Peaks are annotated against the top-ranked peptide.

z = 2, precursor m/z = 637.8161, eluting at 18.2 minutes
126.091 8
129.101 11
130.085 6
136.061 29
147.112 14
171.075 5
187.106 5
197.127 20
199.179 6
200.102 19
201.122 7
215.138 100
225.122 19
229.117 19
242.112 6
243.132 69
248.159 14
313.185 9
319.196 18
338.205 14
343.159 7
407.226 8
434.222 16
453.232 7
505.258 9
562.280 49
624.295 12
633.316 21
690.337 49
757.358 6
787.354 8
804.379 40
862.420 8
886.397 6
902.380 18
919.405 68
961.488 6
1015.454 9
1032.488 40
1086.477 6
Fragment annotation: 147.112 y1 +K; 248.159 y2 +T; 319.196 y3 +A; 434.222 y4 +D; 505.258 y5 +A; 562.280 y6 +G; 633.316 y7 +A; 690.337 y8 +G; 804.379 y9 +N; 919.405 y10 +D; 1032.488 y11 +L; 243.132 b2 +EL; 129.101 y1-H2O; 130.085 y1-NH3; 787.354 y9-NH3; 902.380 y10-NH3; 1015.454 y11-NH3; 225.122 b2-H2O; 338.205 b3-H2O; 453.232 b4-H2O; 624.295 b6-H2O; 215.138 a2; 200.102 internal AGA; 201.122 internal LD-CO; 229.117 internal LD; 343.159 internal LDN
ID: ELLDNGAGADATK
Probability correct: 99%
PTMs: none; Monoisotopic mass: 1273.6150 Da; Share of listed intensity explained: 84%; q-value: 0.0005; Order taken from the database: E1-L2

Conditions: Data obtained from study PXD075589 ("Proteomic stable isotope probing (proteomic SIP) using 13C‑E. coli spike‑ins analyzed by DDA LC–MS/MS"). Experimental condition: organism: mouse gut microbiome with Escherichia coli spike-in; material: feces peptides spiked with E. coli peptides; treatment: 13C-labeled E. coli peptide spike-in; dose: 50 atom% 13C. Enzymatic digestion was performed using trypsin. The instrument was Orbitrap Fusion, and the fragmentation method was HCD.